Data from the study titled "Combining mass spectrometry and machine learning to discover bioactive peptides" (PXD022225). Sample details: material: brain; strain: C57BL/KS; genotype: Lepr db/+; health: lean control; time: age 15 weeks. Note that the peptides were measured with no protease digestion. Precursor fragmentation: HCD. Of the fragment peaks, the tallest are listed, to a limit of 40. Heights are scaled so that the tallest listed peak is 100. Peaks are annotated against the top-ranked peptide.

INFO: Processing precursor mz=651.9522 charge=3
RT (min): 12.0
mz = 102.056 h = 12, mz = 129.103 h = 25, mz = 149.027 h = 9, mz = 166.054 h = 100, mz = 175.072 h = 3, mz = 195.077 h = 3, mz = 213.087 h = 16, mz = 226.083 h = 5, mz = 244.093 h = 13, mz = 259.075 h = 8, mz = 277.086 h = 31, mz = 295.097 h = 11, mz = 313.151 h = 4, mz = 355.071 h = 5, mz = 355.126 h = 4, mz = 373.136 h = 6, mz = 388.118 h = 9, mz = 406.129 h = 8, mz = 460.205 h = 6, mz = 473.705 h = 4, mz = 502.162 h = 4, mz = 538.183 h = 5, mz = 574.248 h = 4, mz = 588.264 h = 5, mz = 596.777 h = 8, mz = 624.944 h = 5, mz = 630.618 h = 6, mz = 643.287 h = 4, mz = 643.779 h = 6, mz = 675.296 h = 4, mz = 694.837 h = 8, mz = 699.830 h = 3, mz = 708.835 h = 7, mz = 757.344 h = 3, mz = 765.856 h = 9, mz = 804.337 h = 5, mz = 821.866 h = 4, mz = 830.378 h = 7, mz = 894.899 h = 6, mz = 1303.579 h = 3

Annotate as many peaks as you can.
166.05 y1, 295.10 y2, 538.18 y4, 460.21 b4, 574.25 b5, 675.30 b6, 804.34 b7, 588.26 b10++, 1303.58 b11, 708.84 b12++, 765.86 b13++, 830.38 b14++, 894.90 b15++, 277.09 y2-H2O, 406.13 y3-H2O, 313.15 b3-H2O, 643.29 b11-H2O++, 643.78 b11-NH3++, 699.83 b12-H2O++, 757.34 b13-NH3++, 821.87 b14-NH3++, 175.07 a2, 630.62 precursor-CH4SO+++, 226.08 EN-H2O internal, 244.09 EN internal, 355.13 NEE-H2O internal, 373.14 NEE internal, 102.06 imm E

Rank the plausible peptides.
DSKENTEKNEQINEEM(+15.99)
ID confidence: confident
Close rivals: none close

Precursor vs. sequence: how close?
Taking 651.9496 as the calculated m/z, the error equals +4.0 ppm.

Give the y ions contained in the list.
y1, y2 and y4.